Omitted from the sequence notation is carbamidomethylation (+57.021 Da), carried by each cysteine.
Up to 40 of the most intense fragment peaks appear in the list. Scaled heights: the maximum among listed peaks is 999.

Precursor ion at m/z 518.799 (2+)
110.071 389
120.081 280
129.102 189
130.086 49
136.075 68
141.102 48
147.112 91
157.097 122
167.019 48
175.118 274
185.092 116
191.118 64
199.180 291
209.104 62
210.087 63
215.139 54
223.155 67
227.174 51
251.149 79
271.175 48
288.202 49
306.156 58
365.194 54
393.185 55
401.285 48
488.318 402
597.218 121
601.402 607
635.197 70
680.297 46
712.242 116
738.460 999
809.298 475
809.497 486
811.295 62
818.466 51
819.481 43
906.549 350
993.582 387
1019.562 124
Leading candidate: [Carbamyl]-SPAHLSLIR 90%
PTMs: carbamylation on the N-terminus
Theoretical neutral mass: 1035.5825 Da
Backbone bonds with an ion: 8 of 8
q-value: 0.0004
From protein: Signal recognition particle subunit SRP72 (SRP72, O76094)
Species: Homo sapiens
Precursor neutral mass: 1035.583 Da
Residues whose order the peaks leave open: none
Ion assignments: y1+ at 175.118, y2+ at 288.202, y3+ at 401.285, y4+ at 488.318, y5+ at 601.402, y6+ at 738.460, y7+ at 809.497, y8+ at 906.549, y2-NH3+ at 271.175, b2-H2O+ at 210.087, int(LI-CO) at 199.180, int(AH) at 209.104, int(HL-CO) at 223.155, int(LI) at 227.174, int(HL) at 251.149, int(PAH) at 306.156, immonium H at 110.071

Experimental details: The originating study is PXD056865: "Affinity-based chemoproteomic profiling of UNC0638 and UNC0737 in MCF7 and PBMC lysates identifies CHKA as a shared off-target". Species sampled: Homo sapiens. Affinity-based chemoproteomics was used to find protein targets of the G9a/GLP inhibitor UNC0638 and its inactive control UNC0737. A biotinylated UNC0638 analogue on streptavidin beads enriched binders from MCF7 or PBMC lysates pre-incubated with DMSO, UNC0638 or UNC0737 as competitors. Sample details: strain: peripheral blood mononuclear cells; material: whole cell lysate; extract: affinity pull-down on immobilised UNC0965 (biotinylated UNC0638). The proteins had been digested by trypsin. Acquired on Q Exactive. Fragment m/z values are singly charged equivalents where a charge could be assigned, and as recorded otherwise.